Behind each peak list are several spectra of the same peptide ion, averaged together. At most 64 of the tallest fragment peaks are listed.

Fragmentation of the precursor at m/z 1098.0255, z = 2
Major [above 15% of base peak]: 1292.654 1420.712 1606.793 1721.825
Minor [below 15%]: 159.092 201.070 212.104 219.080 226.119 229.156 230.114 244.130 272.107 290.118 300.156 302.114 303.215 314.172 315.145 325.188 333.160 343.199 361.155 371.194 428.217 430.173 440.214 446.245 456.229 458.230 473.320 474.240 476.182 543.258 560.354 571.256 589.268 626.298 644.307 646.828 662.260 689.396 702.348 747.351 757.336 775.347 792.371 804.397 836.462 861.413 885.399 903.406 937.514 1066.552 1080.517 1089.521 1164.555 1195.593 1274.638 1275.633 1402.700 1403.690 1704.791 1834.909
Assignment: MSAALDWQPEETFESGIRK
Certainty: almost certain, 99%
Share of listed intensity explained: 87%; Residues whose order the peaks leave open: M1-S2, G16-I17, R18-K19
Peaks accounted for: 159.092 (immonium W), 201.070 (b2-18), 212.104 (SAA-18 internal), 219.080 (b2), 226.119 (QP internal), 230.114 (SAA internal), 272.107 (b3-18), 290.118 (b3), 300.156 (ALD internal), 302.114 (DW internal), 303.215 (y2), 315.145 (WQ internal), 333.160 (a4), 343.199 (SAAL internal), 361.155 (b4), 371.194 (AALD internal), 430.173 (DWQ internal), 446.245 (a5), 456.229 (b5-18), 473.320 (y4), 474.240 (b5), 543.258 (LDWQ internal), 560.354 (y5), 571.256 (b6-18), 589.268 (b6), 646.828 (y11^2), 689.396 (y6), 702.348 (y12-17^2), 747.351 (a7), 757.336 (b7-18), 775.347 (b7), 836.462 (y7), 861.413 (y14^2), 885.399 (b8-18), 903.406 (b8), 937.514 (y8), 1066.552 (y9), 1089.521 (p-17^2), 1195.593 (y10), 1274.638 (y11-18), 1275.633 (y11-17), 1292.654 (y11), 1402.700 (y12-18), 1403.690 (y12-17), 1420.712 (y12), 1606.793 (y13), 1704.791 (y14-17), 1721.825 (y14), 1834.909 (y15)

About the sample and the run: Organism(s): Escherichia coli. Fragmentation method: HCD.